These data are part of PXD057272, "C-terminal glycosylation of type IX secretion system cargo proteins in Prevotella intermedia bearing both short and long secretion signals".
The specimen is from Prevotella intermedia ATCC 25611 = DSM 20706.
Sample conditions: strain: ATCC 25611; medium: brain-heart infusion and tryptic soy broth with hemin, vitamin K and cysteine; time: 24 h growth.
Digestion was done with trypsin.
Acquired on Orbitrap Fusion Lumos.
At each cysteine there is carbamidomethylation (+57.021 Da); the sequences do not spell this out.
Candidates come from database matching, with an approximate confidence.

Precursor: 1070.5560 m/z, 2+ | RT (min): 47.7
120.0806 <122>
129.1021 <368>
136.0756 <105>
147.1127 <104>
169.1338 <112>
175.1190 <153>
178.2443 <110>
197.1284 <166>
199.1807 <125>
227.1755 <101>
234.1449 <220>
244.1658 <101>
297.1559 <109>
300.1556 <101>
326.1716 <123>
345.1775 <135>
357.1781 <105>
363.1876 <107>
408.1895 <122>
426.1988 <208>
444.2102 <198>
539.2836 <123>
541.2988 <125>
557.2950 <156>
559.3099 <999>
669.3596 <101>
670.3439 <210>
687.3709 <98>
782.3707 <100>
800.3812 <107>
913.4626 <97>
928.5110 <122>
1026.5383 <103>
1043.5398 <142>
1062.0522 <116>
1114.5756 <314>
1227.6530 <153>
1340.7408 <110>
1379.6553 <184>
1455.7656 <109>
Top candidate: EGKELQDLIADLQQPVESK, high, 99%
PTMs: none | Molecular formula: C92H154N24O34 | Mass error: -4.0 ppm | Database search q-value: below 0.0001
Fragment ions:
  559.3099 y5
  129.1021 y1-H2O
  1114.5756 y10
  234.1449 y2
  670.3439 y6-NH3
  426.1988 b4-H2O
  444.2102 b4
  197.1284 int(PV)
  557.2950 b5
  1227.6530 y11
  1043.5398 y9
  345.1775 y3-H2O
  199.1807 int(LI-CO)
  541.2988 y5-H2O
  326.1716 int(PVE)
  539.2836 b5-H2O
  928.5110 y8
  1062.0522 precursor-NH3++
  169.1338 int(PV-CO)
  1340.7408 y12
  1455.7656 y13
  297.1559 b3-H2O
  363.1876 y3
  800.3812 b7
  357.1781 int(LQD)
  147.1127 y1
  1026.5383 b9
  300.1556 int(IAD)
  227.1755 int(LI)
  669.3596 y6-H2O
  782.3707 b7-H2O
  687.3709 y6
  913.4626 b8